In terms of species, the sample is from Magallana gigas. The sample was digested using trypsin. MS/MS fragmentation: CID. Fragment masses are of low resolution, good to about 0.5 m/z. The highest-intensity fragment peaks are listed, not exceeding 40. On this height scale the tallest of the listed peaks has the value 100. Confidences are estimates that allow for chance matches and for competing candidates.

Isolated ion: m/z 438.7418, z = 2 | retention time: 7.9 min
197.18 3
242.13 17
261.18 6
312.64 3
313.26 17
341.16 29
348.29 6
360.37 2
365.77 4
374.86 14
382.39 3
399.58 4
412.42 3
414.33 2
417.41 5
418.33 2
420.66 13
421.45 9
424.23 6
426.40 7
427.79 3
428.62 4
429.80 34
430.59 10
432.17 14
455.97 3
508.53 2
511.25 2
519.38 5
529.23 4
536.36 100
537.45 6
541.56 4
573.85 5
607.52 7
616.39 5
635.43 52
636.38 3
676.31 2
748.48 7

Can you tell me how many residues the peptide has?
It contains 9 residues.

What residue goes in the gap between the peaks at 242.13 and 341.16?
The spacing comes out at 99.03. That corresponds to valine (V), residue mass 99.07.

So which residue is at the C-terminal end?
Lysine [K].

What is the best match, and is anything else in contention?
AGLVTSSNK - 99%

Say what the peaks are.
536.36 [y5+], 635.43 [y6+], 429.80 [p-H2O++], 341.16 [b4+], 313.26 [a4+], 242.13 [b3+], 374.86 [y7++], 748.48 [y7+], 424.23 [b5-H2O+], 348.29 [y3+], 261.18 [y2+], 537.45 [y5+ isotope], 616.39 [b7+], 519.38 [y5-NH3+], 636.38 [y6+ isotope], 414.33 [a5+], 511.25 [b6-H2O+]

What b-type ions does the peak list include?
b3, b4 and b7.

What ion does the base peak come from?
The signal at m/z 536.36 corresponds to y5+, namely the last 5 residues (TSSNK), charge 1+.

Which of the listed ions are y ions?
y2, y3, y5, y6 and y7.